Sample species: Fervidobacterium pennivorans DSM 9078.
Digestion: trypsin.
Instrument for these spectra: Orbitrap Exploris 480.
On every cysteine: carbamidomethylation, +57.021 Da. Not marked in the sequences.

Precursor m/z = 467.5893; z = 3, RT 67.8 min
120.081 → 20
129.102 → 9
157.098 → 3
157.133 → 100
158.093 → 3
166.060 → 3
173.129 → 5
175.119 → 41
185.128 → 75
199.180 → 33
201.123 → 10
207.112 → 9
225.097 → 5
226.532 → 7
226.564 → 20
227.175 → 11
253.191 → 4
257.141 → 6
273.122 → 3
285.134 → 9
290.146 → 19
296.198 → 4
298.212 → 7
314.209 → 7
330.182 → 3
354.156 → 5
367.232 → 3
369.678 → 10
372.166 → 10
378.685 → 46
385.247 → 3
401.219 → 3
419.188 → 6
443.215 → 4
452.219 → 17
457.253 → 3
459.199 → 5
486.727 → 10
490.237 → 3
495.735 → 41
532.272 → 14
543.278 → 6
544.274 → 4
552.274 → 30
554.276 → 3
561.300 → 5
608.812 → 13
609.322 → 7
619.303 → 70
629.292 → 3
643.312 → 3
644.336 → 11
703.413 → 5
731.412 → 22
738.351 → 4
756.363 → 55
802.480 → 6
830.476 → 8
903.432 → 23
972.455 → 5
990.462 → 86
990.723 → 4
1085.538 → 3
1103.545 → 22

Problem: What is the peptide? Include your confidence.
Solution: IAIISFHSLEDR, 0.99

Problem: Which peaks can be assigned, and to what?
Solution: y1 = 175.119; y2 = 290.146; y3 = 419.188; y4 = 532.272; y5 = 619.303; y6 = 756.363; y6 2+ = 378.685; y7 = 903.432; y7 2+ = 452.219; y8 = 990.462; y8 2+ = 495.735; y9 = 1103.545; y9 2+ = 552.274; y11 2+ = 644.336; b2 = 185.128; b3 = 298.212; y1-NH3 = 158.093; y2-NH3 = 273.122; y6-H2O = 738.351; y6-H2O 2+ = 369.678; y7-H2O 2+ = 443.215; y8-H2O = 972.455; y8-H2O 2+ = 486.727; y9-H2O = 1085.538; a2 = 157.133; int IS-CO = 173.129; int II-CO = 199.180; int IS = 201.123; int HS = 225.097; int II = 227.175; int FH-CO = 257.141; int FH = 285.134; int IIS-H2O = 296.198; int IIS = 314.209; int SFH-H2O = 354.156; int SFH = 372.166; int AIIS = 385.247; int SFHS = 459.199; imm(F) = 120.081

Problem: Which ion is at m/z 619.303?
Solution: Peak m/z 619.303 -> y5: the last 5 residues (SLEDR), charge 1+.

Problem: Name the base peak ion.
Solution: Peak m/z 157.133 -> a2: the first 2 residues (IA), charge 1+, minus CO.